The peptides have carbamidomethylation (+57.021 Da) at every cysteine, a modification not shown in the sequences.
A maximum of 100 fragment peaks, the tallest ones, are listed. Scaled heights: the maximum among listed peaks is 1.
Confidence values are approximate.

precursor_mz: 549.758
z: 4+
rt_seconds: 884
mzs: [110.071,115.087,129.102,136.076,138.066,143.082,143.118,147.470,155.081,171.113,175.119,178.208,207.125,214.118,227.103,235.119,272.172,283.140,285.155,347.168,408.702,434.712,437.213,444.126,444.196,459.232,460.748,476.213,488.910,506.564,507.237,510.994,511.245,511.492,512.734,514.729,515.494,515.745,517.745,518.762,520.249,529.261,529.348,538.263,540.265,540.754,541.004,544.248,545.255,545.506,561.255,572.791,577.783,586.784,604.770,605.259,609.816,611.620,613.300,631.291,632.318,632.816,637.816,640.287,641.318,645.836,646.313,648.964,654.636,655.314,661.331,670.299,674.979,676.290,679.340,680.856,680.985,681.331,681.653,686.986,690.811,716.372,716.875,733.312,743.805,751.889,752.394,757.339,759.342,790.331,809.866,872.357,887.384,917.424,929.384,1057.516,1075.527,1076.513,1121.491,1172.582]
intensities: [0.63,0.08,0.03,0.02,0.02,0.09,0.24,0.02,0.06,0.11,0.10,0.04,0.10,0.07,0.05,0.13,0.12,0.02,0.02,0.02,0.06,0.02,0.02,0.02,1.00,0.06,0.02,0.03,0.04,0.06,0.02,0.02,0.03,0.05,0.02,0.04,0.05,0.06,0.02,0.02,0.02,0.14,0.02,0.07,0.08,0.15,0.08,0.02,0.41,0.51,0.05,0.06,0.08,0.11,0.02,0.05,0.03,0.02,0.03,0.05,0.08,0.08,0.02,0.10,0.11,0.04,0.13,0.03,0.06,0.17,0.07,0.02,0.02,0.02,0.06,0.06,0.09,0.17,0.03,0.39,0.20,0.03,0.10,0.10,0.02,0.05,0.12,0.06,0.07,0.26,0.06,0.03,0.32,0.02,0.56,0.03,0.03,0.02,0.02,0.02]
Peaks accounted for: 175.119 -> y1 | 347.168 -> y3 | 476.213 -> y4 | 605.259 -> y5 | 676.290 -> y6 | 733.312 -> y7 | 790.331 -> y8 | 887.384 -> y9 | 444.196 -> y9++ | 512.734 -> y10++ | 1121.491 -> y11 | 561.255 -> y11++ | 604.770 -> y12++ | 640.287 -> y13++ | 690.811 -> y14++ | 759.342 -> y15++ | 506.564 -> y15+++ | 809.866 -> y16++ | 611.620 -> y18+++ | 654.636 -> y19+++ | 686.986 -> y20+++ | 515.494 -> y20++++ | 235.119 -> b2 | 679.340 -> b6 | 408.702 -> b7++ | 459.232 -> b8++ | 1075.527 -> b10 | 538.263 -> b10++ | 1172.582 -> b11 | 586.784 -> b11++ | 655.314 -> b12++ | 437.213 -> b12+++ | 631.291 -> y13-H2O++ | 661.331 -> b6-H2O | 1057.516 -> b10-H2O | 529.261 -> b10-H2O++ | 577.783 -> b11-H2O++ | 646.313 -> b12-H2O++ | 207.125 -> a2 | 545.255 -> p-H2O++++ | 545.506 -> p-NH3++++ | 155.081 -> internal-PG | 227.103 -> internal-PE | 283.140 -> internal-PGGA | 110.071 -> imm. H | 515.745 -> y20++++ iso1 | 1076.513 -> b10 iso1
Proposed peptide: HPETLTHTASPHPGGAEEGDR
ID confidence: secure
PTMs: none
Chemical formula: C91H138N30O34
Monoisotopic mass: 2194.9992 Da
Matched intensity: 64%
Measured neutral mass: 2195.003 Da
Peptide ends: one end was not made by the enzyme
Residues whose order the peaks leave open: T4-L5, G19-D20

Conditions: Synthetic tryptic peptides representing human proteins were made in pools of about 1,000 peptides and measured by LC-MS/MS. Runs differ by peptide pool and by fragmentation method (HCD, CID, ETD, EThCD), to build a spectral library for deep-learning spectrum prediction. Recorded for this sample: run type: standard; material: synthetic tryptic peptide pool. How were the spectra acquired? On Orbitrap Fusion ETD, using HCD. These are synthetic peptides, not a digest.